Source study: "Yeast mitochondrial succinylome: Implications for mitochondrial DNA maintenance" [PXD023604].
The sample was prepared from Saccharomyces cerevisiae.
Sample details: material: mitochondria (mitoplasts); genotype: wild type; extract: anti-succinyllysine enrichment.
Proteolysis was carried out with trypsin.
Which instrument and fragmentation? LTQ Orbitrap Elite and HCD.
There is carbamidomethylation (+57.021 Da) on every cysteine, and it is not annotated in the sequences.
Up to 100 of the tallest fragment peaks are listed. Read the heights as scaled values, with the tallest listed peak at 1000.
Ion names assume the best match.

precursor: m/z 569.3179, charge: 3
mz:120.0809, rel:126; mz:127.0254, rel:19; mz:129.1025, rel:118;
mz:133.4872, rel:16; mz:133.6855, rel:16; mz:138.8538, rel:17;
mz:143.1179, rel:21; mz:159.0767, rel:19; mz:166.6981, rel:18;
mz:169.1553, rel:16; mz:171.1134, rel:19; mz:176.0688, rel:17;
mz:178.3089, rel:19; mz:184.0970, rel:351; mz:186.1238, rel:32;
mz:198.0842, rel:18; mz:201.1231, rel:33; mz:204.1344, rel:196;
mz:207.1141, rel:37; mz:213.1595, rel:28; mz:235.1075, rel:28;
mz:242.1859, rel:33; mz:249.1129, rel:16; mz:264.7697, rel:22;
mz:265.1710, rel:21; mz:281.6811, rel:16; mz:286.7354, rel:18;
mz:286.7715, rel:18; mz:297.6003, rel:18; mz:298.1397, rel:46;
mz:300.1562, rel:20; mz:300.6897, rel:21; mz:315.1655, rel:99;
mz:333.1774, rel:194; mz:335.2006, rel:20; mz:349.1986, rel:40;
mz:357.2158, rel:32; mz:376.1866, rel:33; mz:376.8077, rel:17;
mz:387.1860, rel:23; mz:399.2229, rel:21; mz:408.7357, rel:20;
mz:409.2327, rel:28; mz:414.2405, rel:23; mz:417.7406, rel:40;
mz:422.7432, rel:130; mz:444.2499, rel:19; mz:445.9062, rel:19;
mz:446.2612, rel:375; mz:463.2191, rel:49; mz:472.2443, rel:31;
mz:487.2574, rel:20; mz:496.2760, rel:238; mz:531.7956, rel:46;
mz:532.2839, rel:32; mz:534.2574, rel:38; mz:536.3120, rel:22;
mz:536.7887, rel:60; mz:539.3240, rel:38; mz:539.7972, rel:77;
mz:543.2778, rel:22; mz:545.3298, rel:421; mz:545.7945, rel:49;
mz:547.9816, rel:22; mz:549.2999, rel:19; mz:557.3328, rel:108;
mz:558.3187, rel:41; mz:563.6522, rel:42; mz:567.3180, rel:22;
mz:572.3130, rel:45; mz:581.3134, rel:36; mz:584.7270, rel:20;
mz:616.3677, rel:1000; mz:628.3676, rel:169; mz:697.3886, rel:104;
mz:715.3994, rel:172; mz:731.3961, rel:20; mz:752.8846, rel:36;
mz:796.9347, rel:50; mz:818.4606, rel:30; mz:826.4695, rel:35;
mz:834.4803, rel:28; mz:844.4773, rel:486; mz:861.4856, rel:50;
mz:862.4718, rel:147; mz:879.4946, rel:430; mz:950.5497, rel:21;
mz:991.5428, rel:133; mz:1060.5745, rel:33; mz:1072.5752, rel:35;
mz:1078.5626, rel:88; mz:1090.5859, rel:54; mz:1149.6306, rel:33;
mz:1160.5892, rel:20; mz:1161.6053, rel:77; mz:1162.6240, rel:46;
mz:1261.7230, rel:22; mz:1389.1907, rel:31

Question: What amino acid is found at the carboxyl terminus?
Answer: That is lysine (K).

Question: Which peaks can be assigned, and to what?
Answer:
- y_2 +GK, 204.1344
- y_3 +E, 333.1774
- y_4 +L, 446.2612
- y_5 +V, 545.3298
- y_6 +A, 616.3677
- y_7 +K(+100.02), 844.4773
- y_7²⁺, 422.7432
- y_8 +F, 991.5428
- y_8²⁺, 496.2760
- y_9 +S, 1078.5626
- y_9²⁺, 539.7972
- y_10 +A, 1149.6306
- y_14²⁺, 796.9347
- b_2 +LK, 242.1859
- b_3 +D, 357.2158
- b_5 +TV, 557.3328
- b_6 +A, 628.3676
- b_7 +S, 715.3994
- b_8 +F, 862.4718
- b_9 +K(+100.02), 1090.5859
- b_9²⁺, 545.7945
- b_10 +A, 1161.6053
- b_10²⁺, 581.3134
- y_1-H2O, 129.1025
- y_2-H2O, 186.1238
- y_3-H2O, 315.1655
- y_7-H2O, 826.4695
- y_9-H2O, 1060.5745
- b_5-H2O, 539.3240
- b_7-H2O, 697.3886
- b_7-H2O²⁺, 349.1986
- b_9-H2O, 1072.5752
- b_9-H2O²⁺, 536.7887
- b_10-H2O²⁺, 572.3130
- parent-NH3³⁺, 563.6522
- internal VA-CO, 143.1179
- internal AS, 159.0767
- internal VA, 171.1134
- internal TV, 201.1231
- internal SF-CO, 207.1141
- internal VL, 213.1595
- internal SF, 235.1075
- internal K(+100.02)A, 300.1562
- internal FK(+100.02), 376.1866
- internal DTVA, 387.1860
- internal K(+100.02)AV, 399.2229
- internal SFK(+100.02), 463.2191
- internal ASFK(+100.02), 534.2574
- immonium F, 120.0809

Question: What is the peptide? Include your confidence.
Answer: LKDTVASFK(+100.02)AVLEGK
Certainty: 0.99
Next best: none in contention

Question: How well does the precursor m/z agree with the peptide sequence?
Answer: m/z calculated: 569.3172. Resulting error: +1.2 ppm.

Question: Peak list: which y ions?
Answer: y2, y3, y4, y5, y6, y7, y8, y9, y10 and y14.

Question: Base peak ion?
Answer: m/z 616.3677, ion y_6, the last 6 residues (AVLEGK), charge 1+.